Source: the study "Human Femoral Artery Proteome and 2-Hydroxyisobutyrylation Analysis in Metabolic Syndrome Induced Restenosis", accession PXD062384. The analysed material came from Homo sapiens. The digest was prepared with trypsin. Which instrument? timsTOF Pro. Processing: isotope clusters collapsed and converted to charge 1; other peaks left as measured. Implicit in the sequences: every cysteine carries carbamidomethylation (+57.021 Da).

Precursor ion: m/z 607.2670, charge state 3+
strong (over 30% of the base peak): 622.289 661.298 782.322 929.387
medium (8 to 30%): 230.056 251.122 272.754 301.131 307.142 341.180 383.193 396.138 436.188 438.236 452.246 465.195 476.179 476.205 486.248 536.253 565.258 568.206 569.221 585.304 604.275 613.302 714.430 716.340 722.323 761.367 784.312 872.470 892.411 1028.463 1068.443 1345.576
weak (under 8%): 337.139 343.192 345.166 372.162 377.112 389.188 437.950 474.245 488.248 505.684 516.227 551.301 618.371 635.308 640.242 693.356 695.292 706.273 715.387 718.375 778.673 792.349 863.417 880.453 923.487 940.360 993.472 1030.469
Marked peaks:
  307.14 y2
  436.19 y3
  622.29 y5
  782.32 y6
  929.39 y7
  465.20 y7++
  1028.46 y8
  1345.58 y11
  604.28 b5
  661.30 b6
  792.35 b7
  251.12 a2
  383.19 int. PVEG
  476.18 int. CSVE
  613.30 int. PVEGMV
Candidate: FMPVEGMVFCSVECK
Match probability: 99%
Alternative assignments: none
Elemental formula: C79H122N18O23S4; Calculated mass: 1818.7813 Da; Cleavages seen: 9 of 14; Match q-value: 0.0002; Protein's organism: Homo sapiens; Stretches of unproven order: F1-V4, S11-V12, C14-K15